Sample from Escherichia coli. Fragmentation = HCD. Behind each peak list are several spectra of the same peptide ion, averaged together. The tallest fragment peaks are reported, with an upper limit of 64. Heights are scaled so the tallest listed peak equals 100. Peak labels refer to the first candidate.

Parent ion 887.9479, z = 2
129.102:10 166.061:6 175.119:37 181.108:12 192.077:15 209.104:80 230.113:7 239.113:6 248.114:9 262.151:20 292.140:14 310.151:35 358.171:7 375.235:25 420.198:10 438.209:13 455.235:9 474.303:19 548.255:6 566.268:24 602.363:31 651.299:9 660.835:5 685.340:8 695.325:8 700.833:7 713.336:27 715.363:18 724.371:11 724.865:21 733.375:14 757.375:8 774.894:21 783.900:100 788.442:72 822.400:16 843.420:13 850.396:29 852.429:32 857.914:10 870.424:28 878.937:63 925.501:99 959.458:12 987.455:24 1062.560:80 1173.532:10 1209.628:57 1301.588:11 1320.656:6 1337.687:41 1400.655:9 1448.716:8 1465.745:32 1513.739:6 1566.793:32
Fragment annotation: y1 175.119; y2 262.151; y3 375.235; y4 474.303; y5 602.363; y6 788.442; y7 925.501; y8 1062.560; y9 1209.628; y10 1337.687; y11 1465.745; y11^2 733.375; y12 1566.793; y12^2 783.900; y13^2 852.429; b2 209.104; b3 310.151; b4 438.209; b5 566.268; b6 713.336; b7 850.396; b8 987.455; b9 1173.532; b10 1301.588; b10^2 651.299; b11 1400.655; b11^2 700.833; b12 1513.739; b12^2 757.375; y10-NH3 1320.656; y10-NH3^2 660.835; y11-NH3 1448.716; y11-H2O^2 724.371; y11-NH3^2 724.865; y12-H2O^2 774.894; y13-H2O^2 843.420; b3-H2O 292.140; b4-H2O 420.198; b5-H2O 548.255; b6-H2O 695.325; a2 181.108; a6 685.340; a7 822.400; a8 959.458; p-H2O^2 878.937; int TQ 230.113; int HT 239.113; int TQQ 358.171
Top candidate: AHTQQFHHWQVLSR 0.99
Modifications: none
Calculated mass: 1773.8812 Da
Share of listed intensity explained: 92%
Stretches of unproven order: none